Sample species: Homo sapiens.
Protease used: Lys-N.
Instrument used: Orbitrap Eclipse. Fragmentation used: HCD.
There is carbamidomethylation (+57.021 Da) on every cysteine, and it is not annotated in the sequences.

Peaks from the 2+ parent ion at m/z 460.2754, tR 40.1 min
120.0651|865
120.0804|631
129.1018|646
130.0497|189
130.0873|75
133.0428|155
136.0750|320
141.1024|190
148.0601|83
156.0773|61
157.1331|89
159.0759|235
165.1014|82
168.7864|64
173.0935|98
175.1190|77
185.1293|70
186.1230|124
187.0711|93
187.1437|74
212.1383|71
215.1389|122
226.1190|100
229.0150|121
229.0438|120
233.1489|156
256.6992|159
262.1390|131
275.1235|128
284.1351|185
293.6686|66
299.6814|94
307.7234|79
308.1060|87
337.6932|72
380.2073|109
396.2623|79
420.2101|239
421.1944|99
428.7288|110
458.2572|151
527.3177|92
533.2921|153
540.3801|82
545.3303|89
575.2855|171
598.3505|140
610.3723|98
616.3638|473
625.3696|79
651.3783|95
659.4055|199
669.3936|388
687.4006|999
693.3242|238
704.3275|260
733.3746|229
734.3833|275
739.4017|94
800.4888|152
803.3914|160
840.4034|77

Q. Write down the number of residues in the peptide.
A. 9 residues long.

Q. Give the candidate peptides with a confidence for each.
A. KTTLTAAIT
Confidence in the match: firm, 99%

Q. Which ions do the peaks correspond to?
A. b7 (687.4006), y1 (120.0651), b6 (616.3638), b7-H2O (669.3936), a7 (659.4055), y2 (233.1489), b8 (800.4888), y5-H2O (458.2572), b6-H2O (598.3505), y2-H2O (215.1389), b6-H2O++ (299.6814), b5-H2O (527.3177), b5 (545.3303), b2-H2O (212.1383)